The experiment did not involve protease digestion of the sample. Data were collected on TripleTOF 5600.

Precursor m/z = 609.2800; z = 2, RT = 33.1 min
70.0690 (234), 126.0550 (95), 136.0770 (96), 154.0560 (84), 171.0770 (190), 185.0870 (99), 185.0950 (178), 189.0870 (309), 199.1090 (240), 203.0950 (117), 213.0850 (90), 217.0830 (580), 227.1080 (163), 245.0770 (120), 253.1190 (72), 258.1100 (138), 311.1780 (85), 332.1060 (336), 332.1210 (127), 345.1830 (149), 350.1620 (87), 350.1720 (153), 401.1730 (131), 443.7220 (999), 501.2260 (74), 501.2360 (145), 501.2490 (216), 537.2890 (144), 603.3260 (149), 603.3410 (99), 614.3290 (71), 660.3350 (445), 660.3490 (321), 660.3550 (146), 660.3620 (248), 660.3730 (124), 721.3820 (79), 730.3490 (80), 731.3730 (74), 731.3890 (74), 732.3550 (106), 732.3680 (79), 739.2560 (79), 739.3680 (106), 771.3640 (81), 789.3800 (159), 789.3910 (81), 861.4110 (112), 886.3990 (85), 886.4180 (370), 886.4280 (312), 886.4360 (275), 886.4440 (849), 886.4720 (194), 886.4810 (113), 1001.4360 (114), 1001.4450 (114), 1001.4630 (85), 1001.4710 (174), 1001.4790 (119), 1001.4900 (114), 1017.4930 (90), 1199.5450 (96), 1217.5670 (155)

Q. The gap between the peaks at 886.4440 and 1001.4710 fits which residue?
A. A gap of 115.0270 fits aspartate (D), residue mass 115.0269.

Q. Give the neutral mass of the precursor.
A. 1216.545 Da, which is the difference m/z − 1.00728 multiplied by 2.

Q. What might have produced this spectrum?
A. SEDPEGPRPSF - 0.99

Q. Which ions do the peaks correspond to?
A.
* 189.09 = a2
* 217.08 = b2
* 253.12 = y2
* 332.11 = b3
* 350.17 = y3
* 443.72 = y8++
* 501.24 = y9++
* 603.33 = y5
* 660.35 = y6
* 789.39 = y7
* 886.44 = y8
* 1001.47 = y9

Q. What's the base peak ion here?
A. m/z 443.7220 is identified as y8++, representing the last 8 residues (PEGPRPSF), charge 2+.

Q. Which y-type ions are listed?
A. y2, y3, y5, y6, y7, y8 and y9.

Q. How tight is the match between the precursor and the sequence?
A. Calculated m/z 609.2753 implies an error of +7.7 ppm.